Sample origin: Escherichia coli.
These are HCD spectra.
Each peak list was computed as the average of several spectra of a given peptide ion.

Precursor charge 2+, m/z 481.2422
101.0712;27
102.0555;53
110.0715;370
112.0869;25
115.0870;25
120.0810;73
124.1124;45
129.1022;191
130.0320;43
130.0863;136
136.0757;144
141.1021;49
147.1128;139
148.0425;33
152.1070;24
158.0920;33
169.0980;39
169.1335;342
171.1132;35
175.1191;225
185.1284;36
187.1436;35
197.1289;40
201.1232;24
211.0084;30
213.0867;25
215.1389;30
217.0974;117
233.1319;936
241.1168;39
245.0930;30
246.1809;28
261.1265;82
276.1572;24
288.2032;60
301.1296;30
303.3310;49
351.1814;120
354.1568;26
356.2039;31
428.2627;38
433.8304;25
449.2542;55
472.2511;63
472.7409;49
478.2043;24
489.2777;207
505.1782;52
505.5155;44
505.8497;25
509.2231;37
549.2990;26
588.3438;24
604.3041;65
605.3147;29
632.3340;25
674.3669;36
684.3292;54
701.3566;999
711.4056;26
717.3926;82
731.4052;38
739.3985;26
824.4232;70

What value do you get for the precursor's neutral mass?
M = (m/z − 1.00728) × 2 = 960.470 Da.

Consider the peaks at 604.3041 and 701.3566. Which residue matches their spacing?
The spacing of 97.0525 matches proline (P), whose residue mass is 97.0528.

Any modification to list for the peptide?
Yes, the peptide has oxidation on M1.

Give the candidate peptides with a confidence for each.
M(ox)IPDNSLR
Reliability: near certain
Other contenders: nothing close

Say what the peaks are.
112.0869,imm. R-NH3
158.0920,y(1)-NH3
175.1191,y(1)
197.1289,b(2)-CH4SO
201.1232,int(SL)
213.0867,int(PD)
233.1319,a(2)
261.1265,b(2)
288.2032,y(2)
351.1814,y(6)++
489.2777,y(4)
604.3041,y(5)
605.3147,y(5) isotope
684.3292,y(6)-NH3
701.3566,y(6)